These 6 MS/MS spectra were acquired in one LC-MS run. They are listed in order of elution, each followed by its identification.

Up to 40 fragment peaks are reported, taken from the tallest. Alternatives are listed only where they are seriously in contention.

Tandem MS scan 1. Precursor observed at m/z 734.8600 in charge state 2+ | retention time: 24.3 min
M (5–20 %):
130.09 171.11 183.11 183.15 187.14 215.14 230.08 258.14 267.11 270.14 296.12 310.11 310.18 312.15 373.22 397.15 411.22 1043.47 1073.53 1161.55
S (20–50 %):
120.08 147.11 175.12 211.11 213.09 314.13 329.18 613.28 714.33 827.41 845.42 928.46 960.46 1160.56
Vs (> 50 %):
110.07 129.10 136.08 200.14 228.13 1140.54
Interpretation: NLTPDTLTSDTYK
Chance of being right: 0.99
Formula: C63H101N15O25 | Calculated mass: 1467.7093 Da
Annotation: 129.10: y1-H2O, 130.09: y1-NH3, 136.08: imm(Y), 147.11: y1, 187.14: internal LT-CO, 200.14: a2, 211.11: b2-NH3, 213.09: internal PD, 215.14: internal LT, 228.13: b2, 296.12: internal TPD-H2O, 310.18: y2, 312.15: b3-NH3, 314.13: internal TPD, 329.18: b3, 411.22: y3, 613.28: y5, 714.33: y6, 827.41: y7, 928.46: y8, 1043.47: y9, 1140.54: y10

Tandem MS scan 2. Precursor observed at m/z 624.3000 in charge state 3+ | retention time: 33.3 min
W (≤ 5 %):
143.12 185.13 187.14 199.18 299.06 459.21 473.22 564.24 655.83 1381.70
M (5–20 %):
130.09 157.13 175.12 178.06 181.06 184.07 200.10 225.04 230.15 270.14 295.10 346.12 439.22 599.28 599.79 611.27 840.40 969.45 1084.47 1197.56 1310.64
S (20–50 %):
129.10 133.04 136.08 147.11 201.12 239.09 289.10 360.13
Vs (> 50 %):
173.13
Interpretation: SLC[+57.0215]QAILDETKGDYEK at M+1
Chance of being right: 0.85
Other possibilities: other 0.15
Formula: C79H128N20O30S | Calculated mass: 1868.8826 Da
Annotation: 129.10: y1-H2O, 130.09: y1-NH3, 133.04: imm(C(cam)), 136.08: imm(Y), 147.11: y1, 157.13: internal AI-CO, 173.13: a2, 185.13: internal AI, 200.10: internal QA, 201.12: b2, 230.15: internal TK, 289.10: internal C[+57.0215]Q, 360.13: internal C[+57.0215]QA, 439.22: y3, 459.21: internal LDET, 473.22: internal LC[+57.0215]QA, 599.28: y10^2+, 599.79: y10^2+ isotope, 611.27: y5, 655.83: y11^2+, 840.40: y7, 969.45: y8, 1084.47: y9, 1197.56: y10, 1310.64: y11, 1381.70: y12

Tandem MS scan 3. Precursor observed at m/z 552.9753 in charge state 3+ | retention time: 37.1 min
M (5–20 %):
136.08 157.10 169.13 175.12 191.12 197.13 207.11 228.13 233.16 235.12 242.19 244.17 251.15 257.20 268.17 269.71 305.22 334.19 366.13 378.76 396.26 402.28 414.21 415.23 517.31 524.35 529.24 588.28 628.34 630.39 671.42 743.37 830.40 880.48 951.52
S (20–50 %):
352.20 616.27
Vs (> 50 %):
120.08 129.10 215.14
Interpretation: [+43.0058]-LKKPVAFSDYIHPV
Chance of being right: 0.90
Formula: C79H121N19O20 | Calculated mass: 1655.9035 Da
Annotation: 120.08: imm(F), 129.10: a1, 136.08: imm(Y), 157.10: b1, 197.13: y2-H2O, 215.14: y2, 235.12: internal HP, 251.15: internal IH, 257.20: a2, 268.17: b2-NH3, 334.19: y3-H2O, 352.20: y3, 366.13: internal SDY, 396.26: b3-NH3, 414.21: internal YIH, 529.24: internal DYIH, 628.34: y5, 743.37: y6, 830.40: y7

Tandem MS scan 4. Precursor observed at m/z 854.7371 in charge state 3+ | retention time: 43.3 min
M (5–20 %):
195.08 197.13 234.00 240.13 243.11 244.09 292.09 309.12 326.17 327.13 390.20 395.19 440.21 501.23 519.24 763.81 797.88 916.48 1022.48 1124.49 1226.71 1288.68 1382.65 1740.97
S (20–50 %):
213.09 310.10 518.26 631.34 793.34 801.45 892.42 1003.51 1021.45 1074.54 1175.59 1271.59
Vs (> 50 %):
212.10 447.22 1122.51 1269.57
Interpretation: SSSSSGAYGGGYGGVLTASDGLLAGNEK
Chance of being right: 0.90
Formula: C107H168N30O43 | Calculated mass: 2561.1882 Da
Annotation: 243.11: internal AGN, 244.09: b3-H2O, 390.20: y3, 447.22: y4, 501.23: y5-NH3, 518.26: y5, 631.34: y6, 801.45: y8, 916.48: y9, 1003.51: y10, 1074.54: y11, 1175.59: y12, 1288.68: y13

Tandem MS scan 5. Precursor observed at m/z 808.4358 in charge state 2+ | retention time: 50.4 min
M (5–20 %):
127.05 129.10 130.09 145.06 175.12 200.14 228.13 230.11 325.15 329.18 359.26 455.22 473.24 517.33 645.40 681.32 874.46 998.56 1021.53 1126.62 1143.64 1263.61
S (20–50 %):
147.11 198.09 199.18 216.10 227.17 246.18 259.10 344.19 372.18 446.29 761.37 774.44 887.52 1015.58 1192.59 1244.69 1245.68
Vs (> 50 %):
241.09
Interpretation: [+43.0058]-TNLTQQLEQASIVK
Chance of being right: 0.99
Formula: C68H118N20O25 | Calculated mass: 1614.8577 Da
Annotation: 129.10: y1-H2O, 130.09: y1-NH3, 145.06: b1, 147.11: y1, 200.14: internal NL-CO, 228.13: internal NL, 230.11: internal TQ, 241.09: b2-H2O, 246.18: y2, 259.10: b2, 329.18: internal NLT, 344.19: a3, 359.26: y3, 372.18: b3, 446.29: y4, 455.22: b4-H2O, 473.24: b4, 517.33: y5, 645.40: y6, 774.44: y7, 887.52: y8, 998.56: y9-NH3, 1015.58: y9, 1126.62: y10-NH3, 1143.64: y10, 1244.69: y11

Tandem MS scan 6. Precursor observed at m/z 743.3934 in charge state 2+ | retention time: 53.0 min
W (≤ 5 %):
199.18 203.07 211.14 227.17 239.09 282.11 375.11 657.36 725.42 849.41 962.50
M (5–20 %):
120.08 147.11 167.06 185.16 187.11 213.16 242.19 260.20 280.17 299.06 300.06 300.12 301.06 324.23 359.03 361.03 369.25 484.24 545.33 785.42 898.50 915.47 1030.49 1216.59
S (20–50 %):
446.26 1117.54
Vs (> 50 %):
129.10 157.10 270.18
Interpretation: [+43.0058]-ILVSDGDPTVGELK
Chance of being right: 0.99
Formula: C64H108N16O24 | Calculated mass: 1484.7722 Da
Annotation: 129.10: a1, 147.11: y1, 157.10: b1, 185.16: internal LV-CO, 187.11: internal VS, 203.07: internal SD, 213.16: internal LV, 242.19: a2, 260.20: y2, 270.18: b2, 369.25: b3, 375.11: internal SDGD, 446.26: y4, 484.24: internal PTVGE, 545.33: y5, 725.42: y7-H2O, 915.47: y9, 1117.54: y11

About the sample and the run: organism=Homo sapiens. Conditions of this sample: material: lung tissue; clinical group: lung squamous cell carcinoma tumor; method: label-free LC-MS/MS, Q Exactive, basic reversed-phase fractionation; fraction: bRPLC fraction 07. Fragmentation = HCD.